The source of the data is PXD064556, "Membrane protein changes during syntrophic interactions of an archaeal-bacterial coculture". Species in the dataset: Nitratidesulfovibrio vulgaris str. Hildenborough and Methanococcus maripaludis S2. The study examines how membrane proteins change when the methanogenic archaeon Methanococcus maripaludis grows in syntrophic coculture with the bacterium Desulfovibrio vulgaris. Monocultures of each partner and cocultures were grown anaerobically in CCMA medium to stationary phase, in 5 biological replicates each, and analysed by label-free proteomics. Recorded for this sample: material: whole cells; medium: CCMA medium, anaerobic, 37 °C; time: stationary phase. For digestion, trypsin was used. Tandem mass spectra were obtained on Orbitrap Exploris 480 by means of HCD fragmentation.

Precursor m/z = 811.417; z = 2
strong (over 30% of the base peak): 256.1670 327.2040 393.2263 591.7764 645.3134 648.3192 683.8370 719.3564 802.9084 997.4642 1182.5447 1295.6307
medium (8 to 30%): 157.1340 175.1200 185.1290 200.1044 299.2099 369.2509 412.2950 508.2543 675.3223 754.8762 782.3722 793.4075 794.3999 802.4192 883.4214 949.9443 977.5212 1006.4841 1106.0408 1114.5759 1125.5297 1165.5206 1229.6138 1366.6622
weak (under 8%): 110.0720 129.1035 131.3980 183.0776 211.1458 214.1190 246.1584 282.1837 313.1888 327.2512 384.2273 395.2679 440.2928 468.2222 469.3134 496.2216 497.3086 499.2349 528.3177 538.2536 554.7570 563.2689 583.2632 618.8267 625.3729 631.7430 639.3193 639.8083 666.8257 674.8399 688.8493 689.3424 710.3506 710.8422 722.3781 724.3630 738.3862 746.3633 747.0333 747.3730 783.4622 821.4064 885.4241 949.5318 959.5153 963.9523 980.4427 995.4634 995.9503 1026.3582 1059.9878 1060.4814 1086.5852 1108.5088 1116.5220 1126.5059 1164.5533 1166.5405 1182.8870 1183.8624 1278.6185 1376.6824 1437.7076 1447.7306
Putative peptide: LAAALGQNTHHDFAR
Reliability: 99%
Other candidates: n/a
PTMs: none
Theoretical neutral mass: 1620.8121 Da
Share of listed intensity explained: 81%
From protein: Arginine biosynthesis bifunctional protein ArgJ (argJ, P62060)
Position in protein: 127-141
Taxon: Nitratidesulfovibrio vulgaris
Residues whose order the peaks leave open: none
Peak labels:
175.12	y1
246.16	y2
393.23	y3
508.25	y4
645.31	y5
782.37	y6
883.42	y7
997.46	y8
499.23	y8²⁺
1125.53	y9
563.27	y9²⁺
1182.54	y10
591.78	y10²⁺
1295.63	y11
648.32	y11²⁺
1366.66	y12
683.84	y12²⁺
1437.71	y13
719.36	y13²⁺
754.88	y14²⁺
185.13	b2
256.17	b3
327.20	b4
440.29	b5
497.31	b6
625.37	b7
977.52	b10
1114.58	b11
1229.61	b12
1376.68	b13
688.85	b13²⁺
724.36	b14²⁺
980.44	y8-NH3
554.76	y9-NH3²⁺
1165.52	y10-NH3
583.26	y10-NH3²⁺
639.32	y11-H2O²⁺
639.81	y11-NH3²⁺
675.32	y12-NH3²⁺
710.35	y13-H2O²⁺
710.84	y13-NH3²⁺
746.36	y14-NH3²⁺
959.52	b10-H2O
157.13	a2
299.21	a4
412.30	a5
469.31	a6
949.53	a10
1086.59	a11
802.42	precursor-H2O²⁺
802.91	precursor-NH3²⁺
214.12	internal-AAA
313.19	internal-AALG
110.07	imm H